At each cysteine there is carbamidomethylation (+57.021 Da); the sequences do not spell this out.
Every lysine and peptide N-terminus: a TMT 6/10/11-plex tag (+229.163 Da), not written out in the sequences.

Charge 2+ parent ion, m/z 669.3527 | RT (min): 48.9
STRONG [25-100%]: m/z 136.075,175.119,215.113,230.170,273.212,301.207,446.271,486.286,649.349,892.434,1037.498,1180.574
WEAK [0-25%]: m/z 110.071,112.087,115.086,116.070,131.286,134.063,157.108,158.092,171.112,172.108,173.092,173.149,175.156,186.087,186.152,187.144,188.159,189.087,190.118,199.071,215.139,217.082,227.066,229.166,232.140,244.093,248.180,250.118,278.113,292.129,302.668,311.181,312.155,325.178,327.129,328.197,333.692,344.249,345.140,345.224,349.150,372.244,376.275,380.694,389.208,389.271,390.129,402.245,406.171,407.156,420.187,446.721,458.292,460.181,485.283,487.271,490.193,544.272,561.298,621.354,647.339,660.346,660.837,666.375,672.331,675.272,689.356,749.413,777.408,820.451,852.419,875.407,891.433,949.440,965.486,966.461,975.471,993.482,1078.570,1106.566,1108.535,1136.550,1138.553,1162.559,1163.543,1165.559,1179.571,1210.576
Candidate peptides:
  AANYQDTIGR (0.99)
Modifications: only the fixed ones
Elemental formula: C54[13C]4H93N16[15N]O19
Monoisotopic mass: 1336.6938 Da
Explained intensity: 73%
Cleavages seen: 9 of 9
Protein match: Vimentin (VIM, P08670)
Protein positions: 355-364
Measured neutral mass: 1336.691 Da
Labelled peaks: imm. R-NH3 = 112.09, imm. Y = 136.08, y1-H2O = 157.11, y1-NH3 = 158.09, internal-IG = 171.11, y1 = 175.12, internal-AN = 186.09, internal-TI-CO = 187.14, internal-DT-CO = 189.09, internal-DT-H2O = 199.07, y2-NH3 = 215.11, internal-TI = 215.14, internal-DT = 217.08, tag ion = 230.17, y2 = 232.14, internal-QD = 244.09, internal-NY-CO = 250.12, a1 = 273.21, internal-NY = 278.11, internal-YQ = 292.13, b1 = 301.21, internal-QDT-H2O = 327.13, y3-NH3 = 328.20, a2 = 344.25, internal-QDT = 345.14, y3 = 345.22, internal-ANY = 349.15, b2 = 372.24, internal-NYQ = 406.17, internal-YQD = 407.16, y4 = 446.27, a3 = 458.29, b3 = 486.29, y5-NH3 = 544.27, y5 = 561.30, a4 = 621.35, b4 = 649.35, precursor-H2O++ = 660.35, precursor-NH3++ = 660.84, y6-NH3 = 672.33, y6 = 689.36, a5 = 749.41, b5 = 777.41, y7 = 852.42, b6-NH3 = 875.41, b6 = 892.43, y8-NH3 = 949.44, a7 = 965.49, y8 = 966.46, b7-H2O = 975.47, b7 = 993.48, y9 = 1037.50, a8 = 1078.57, b8 = 1106.57

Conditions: Species: Homo sapiens. Experimental condition: strain: SK-N-SH; material: cells; extract: streptavidin enrichment of probe-labelled proteins, tryptic peptides; fraction: fraction 2. Protease: trypsin. MS2 spectra: HCD, acquired on Orbitrap Fusion.